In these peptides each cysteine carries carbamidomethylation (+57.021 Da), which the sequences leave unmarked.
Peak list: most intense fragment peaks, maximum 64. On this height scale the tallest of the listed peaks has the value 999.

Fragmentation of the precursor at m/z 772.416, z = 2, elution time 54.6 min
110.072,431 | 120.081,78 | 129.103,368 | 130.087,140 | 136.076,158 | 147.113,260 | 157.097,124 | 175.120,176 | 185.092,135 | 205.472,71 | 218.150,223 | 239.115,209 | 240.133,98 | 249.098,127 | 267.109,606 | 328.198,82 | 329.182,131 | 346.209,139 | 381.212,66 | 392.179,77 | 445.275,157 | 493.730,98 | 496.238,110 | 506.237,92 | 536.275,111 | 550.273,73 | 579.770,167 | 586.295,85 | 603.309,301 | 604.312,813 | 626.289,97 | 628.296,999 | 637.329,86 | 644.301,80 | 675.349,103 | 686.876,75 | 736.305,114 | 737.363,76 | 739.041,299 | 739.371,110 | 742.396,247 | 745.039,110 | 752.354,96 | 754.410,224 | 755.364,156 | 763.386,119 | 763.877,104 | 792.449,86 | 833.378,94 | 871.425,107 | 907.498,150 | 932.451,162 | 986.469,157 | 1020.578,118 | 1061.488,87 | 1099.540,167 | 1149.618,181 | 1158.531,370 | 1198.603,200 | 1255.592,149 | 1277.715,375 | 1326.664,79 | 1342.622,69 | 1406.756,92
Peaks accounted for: 267.109 = b2, 110.072 = imm(H), 1277.715 = y11, 129.103 = y1-H2O, 147.113 = y1, 218.150 = y2, 239.115 = a2, 1198.603 = b10, 1149.618 = y10, 1099.540 = b9, 136.076 = imm(Y), 445.275 = y4, 986.469 = b8, 907.498 = y8, 130.087 = y1-NH3, 346.209 = y3, 329.182 = y3-NH3, 249.098 = b2-H2O, 1020.578 = y9, 493.730 = b8++, 752.354 = b6, 506.237 = b4-H2O, 1406.756 = y12, 637.329 = b5, 792.449 = y7, 328.198 = y3-H2O, 1326.664 = b11, 550.273 = b9++
Peptide matches:
* HEKEIDAYIVQAK [very strong]
Modified residues: none
Elemental formula: C69H110N18O22
Calculated mass: 1542.8042 Da
Bonds covered: 11 of 12
Protein match: Receptor expression-enhancing protein 4 (REEP4, Q9H6H4)
Location: 99-111
Organism: Homo sapiens
Observed mass: 1542.817 Da

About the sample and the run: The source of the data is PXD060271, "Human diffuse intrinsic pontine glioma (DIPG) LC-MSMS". Source organism: Homo sapiens. Digestion of the proteins employed trypsin. Instrument: Q Exactive HF, HCD.